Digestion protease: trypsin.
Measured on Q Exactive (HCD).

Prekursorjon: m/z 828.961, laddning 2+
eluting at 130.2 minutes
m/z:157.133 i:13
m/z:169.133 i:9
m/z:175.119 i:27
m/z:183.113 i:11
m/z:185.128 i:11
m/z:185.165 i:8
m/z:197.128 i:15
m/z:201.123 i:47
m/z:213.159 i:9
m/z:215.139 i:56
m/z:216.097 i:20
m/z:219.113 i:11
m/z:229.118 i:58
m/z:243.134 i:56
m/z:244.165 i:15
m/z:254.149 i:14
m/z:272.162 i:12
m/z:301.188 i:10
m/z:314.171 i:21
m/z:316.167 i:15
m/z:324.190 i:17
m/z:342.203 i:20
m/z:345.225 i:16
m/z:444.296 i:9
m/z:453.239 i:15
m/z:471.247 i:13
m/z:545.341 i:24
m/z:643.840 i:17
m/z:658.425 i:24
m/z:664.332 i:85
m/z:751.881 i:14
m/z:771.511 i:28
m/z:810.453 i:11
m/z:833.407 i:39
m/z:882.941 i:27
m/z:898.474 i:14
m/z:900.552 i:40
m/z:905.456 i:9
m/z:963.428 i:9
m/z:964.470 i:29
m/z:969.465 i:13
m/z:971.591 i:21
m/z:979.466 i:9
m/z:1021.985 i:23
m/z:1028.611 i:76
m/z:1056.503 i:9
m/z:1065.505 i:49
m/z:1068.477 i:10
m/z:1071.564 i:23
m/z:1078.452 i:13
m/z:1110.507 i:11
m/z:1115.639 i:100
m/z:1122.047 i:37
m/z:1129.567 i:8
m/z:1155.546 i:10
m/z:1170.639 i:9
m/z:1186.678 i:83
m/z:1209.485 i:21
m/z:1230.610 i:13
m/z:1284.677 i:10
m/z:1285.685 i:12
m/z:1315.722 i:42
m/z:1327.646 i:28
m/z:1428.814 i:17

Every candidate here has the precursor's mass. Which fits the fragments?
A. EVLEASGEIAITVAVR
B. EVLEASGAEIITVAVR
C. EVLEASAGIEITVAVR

Selected: B, EVLEASGAEIITVAVR. Totals of matched b and y ions: 14 for A, 16 for B and 14 for C.

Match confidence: 99%
Marked peaks: 1115.639 y11, 1186.678 y12, 1028.611 y10, 229.118 b2, 215.139 int(IT), 243.134 int(LE), 201.123 a2, 1315.722 y13, 900.552 y8, 771.511 y7, 175.119 y1, 545.341 y5, 658.425 y6, 971.591 y9, 314.171 int(LEA), 342.203 b3, 216.097 int(ASG), 324.190 b3-H2O, 1428.814 y14, 345.225 y3, 453.239 b4-H2O, 197.128 int(IT-H2O), 254.149 int(TVA-H2O), 471.247 b4, 272.162 int(TVA), 213.159 int(VL), 444.296 y4, 185.165 int(VL-CO)